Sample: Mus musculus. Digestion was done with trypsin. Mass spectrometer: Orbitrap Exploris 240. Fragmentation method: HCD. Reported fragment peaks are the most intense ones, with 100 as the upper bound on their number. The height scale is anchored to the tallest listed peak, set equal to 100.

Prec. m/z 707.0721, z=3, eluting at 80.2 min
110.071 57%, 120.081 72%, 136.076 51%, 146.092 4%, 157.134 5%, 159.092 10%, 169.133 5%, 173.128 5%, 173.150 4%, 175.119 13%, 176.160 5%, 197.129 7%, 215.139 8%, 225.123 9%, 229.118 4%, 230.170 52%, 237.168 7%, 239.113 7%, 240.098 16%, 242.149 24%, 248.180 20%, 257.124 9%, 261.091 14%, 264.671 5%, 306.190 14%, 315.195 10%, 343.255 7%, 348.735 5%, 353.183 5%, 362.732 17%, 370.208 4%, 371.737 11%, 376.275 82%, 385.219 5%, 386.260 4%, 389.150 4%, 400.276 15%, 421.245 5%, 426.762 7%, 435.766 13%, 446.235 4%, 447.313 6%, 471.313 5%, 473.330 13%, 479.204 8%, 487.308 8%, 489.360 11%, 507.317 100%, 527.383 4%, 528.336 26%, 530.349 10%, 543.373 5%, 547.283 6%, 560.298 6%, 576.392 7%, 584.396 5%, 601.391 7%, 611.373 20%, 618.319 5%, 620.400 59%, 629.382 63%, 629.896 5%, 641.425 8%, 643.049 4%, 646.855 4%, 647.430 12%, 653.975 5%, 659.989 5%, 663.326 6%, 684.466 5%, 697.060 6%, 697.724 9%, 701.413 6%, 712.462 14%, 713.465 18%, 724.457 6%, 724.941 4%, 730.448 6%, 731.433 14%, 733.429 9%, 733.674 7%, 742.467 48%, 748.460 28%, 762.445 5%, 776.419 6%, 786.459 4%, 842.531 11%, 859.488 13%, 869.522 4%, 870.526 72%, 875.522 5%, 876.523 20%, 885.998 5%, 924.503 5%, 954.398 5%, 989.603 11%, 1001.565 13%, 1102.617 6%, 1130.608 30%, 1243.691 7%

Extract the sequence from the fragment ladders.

Precursor: m/z 707.0721; charge: 3+; neutral mass: 2118.194 Da.

y ions, from the C-terminus, starting at water plus a proton (19.018):
y1 376.275: +357.257 = K(+229.16)
y2 507.317: +131.042 = M
y3 620.400: +113.083 = L/I
y4 748.460: +128.060 = Q
y5 876.523: +128.063 = Q
y6 989.603: +113.080 = L/I
Remainder from the last y ion to MH+: 1129.60 = residues left unassigned

Stepping through the b ions from the N-terminus, beginning from a proton (1.007):
b2 400.276: +399.269 = a gap (could be A + V, or G + L/I, after taking off the terminal +229.16, in either order)
b3 528.336: +128.060 = Q
b4 629.382: +101.046 = T
b5 742.467: +113.085 = L/I
b6 870.526: +128.059 = Q
b7 1001.565: +131.039 = M
b8 1130.608: +129.043 = E
b9 1243.691: +113.083 = L/I

Together the steps give <gap 399.269>QTLQMELQQLMK[+229.1629], with each open stretch written as its mass. Mass does not tell L from I, so L stands for either.

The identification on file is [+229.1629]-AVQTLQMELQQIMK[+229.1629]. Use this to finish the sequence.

399.269 = [+229.1629]-AV (calculated 399.268)
Calculated mass 2118.195 Da; observed 2118.194 Da.

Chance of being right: 0.99
Peak labels:
| m/z | ion |
|---|---|
| 507.317 | y2 |
| 376.275 | y1 |
| 870.526 | b6 |
| 629.382 | b4 |
| 620.400 | y3 |
| 230.170 | cleaved tag |
| 742.467 | b5 |
| 1130.608 | b8 |
| 748.460 | y4 |
| 528.336 | b3 |
| 242.149 | int LQ |
| 611.373 | b4-H2O |
| 876.523 | y5 |
| 400.276 | b2 |
| 731.433 | y4-NH3 |
| 261.091 | int ME |
| 1001.565 | b7 |
| 859.488 | y5-NH3 |
| 989.603 | y6 |
| 842.531 | a6 |
| 257.124 | int QQ |
| 215.139 | int TL |
| 197.129 | int TL-H2O |
| 601.391 | a4 |
| 1243.691 | b9 |
| 724.457 | b5-H2O |
| 1102.617 | a8 |
| 730.448 | y4-H2O |
| 389.150 | int QME |
| 370.208 | int LQQ |